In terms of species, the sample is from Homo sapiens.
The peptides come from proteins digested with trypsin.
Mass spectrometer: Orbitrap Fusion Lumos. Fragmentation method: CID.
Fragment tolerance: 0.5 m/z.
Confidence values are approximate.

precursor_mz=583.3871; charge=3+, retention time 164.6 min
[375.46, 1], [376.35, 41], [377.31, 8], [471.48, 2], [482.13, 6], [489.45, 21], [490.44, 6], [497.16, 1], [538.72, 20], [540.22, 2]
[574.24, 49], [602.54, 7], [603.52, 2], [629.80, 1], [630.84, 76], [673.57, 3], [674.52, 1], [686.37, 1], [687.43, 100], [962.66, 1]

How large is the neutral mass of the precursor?
1747.139 Da, obtained as 3 × (m/z − 1.00728).

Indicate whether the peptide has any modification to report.
Yes, modified as follows: a TMT 6/10/11-plex tag on the N-terminus and a TMT 6/10/11-plex tag on K11.

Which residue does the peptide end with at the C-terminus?
Residue: lysine (K).

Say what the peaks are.
y1	376.35
y2	489.45
y3	602.54
y4	673.57
b2	490.44
b6	962.66
b6++	482.13
b7++	538.72
b8++	574.24
b9++	630.84
b10++	687.43
y2-H2O	471.48
y1 M+1	377.31
y3 M+1	603.52
y4 M+1	674.52

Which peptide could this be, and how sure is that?
(+229.16)-LFPLYVLALLK(+229.16)
Match confidence: confident
Next best: nothing close

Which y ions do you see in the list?
y1, y2, y3 and y4.

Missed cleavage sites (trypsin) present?
It has none.